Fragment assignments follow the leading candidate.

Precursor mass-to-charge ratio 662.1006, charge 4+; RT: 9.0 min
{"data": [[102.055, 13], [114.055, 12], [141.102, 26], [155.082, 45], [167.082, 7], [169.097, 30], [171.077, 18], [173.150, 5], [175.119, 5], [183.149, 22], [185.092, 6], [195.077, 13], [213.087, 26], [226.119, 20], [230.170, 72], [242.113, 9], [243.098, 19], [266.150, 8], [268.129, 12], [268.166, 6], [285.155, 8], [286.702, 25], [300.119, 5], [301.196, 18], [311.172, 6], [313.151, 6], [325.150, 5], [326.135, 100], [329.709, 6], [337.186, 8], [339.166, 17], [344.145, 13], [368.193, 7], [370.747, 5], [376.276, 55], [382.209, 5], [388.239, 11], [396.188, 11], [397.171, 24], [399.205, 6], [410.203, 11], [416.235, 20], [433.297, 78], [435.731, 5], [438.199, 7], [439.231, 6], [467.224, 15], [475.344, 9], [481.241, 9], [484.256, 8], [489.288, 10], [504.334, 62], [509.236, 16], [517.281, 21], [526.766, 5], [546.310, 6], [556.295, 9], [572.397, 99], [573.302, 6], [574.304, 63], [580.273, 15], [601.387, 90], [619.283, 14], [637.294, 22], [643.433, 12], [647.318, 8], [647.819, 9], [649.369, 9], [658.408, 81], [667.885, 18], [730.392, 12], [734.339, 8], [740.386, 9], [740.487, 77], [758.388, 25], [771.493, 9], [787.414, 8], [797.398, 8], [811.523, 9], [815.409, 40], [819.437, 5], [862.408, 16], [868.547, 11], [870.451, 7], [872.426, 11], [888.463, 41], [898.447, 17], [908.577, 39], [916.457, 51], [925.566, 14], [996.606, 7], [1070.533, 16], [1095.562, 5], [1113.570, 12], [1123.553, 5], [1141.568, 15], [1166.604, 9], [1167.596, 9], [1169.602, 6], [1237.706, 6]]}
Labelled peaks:
ion	m/z
y1 +K(tmt)	376.276
y2 +G	433.297
y3 +A	504.334
y4 +P	601.387
y4++	301.196
y5 +G	658.408
y5++	329.709
y6 +I	771.493
y7 +P	868.547
y8 +G	925.566
y9 +A	996.606
y12 +P(ox)GA	1237.706
y13++ +P	667.885
b2 +(tmt)-GE	416.235
b3 +T	517.281
b4 +G	574.304
b6 +PS	758.388
b7 +G	815.409
b8 +T	916.457
b10 +PG	1070.533
b11 +A	1141.568
b4-H2O	556.295
b7-H2O	797.398
b8-H2O	898.447
b11-H2O	1123.553
a2	388.239
a3	489.288
a4	546.310
a6	730.392
a7	787.414
a8	888.463
a11	1113.570
internal PGA	226.119
internal GPS	242.113
internal P(ox)GP	268.129
internal GPI	268.166
internal GTPG	313.151
internal GPP(ox)G	325.150
internal PGAP(ox)	339.166
internal PGAP(ox)G	396.188
internal PP(ox)GAA	410.203
internal P(ox)GPP(ox)G	438.199
internal PP(ox)GAAG	467.224
internal P(ox)GPP(ox)GA	509.236
Imm-E	102.055
whole tag	230.170
Leading candidate: (tmt)-GETGPSGTPGAP(ox)GPP(ox)GAAGPIGPAGK(tmt), 70%
Precursor neutral mass: 2644.373 Da

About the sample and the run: In terms of species, the sample is from Danio rerio. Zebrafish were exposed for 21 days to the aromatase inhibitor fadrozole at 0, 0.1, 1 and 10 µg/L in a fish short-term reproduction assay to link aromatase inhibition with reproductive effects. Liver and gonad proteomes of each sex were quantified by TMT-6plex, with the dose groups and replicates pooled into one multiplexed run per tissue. Recorded for this sample: material: testis; time: 21 days exposure. Proteins were proteolysed with trypsin. Data were collected on Q Exactive.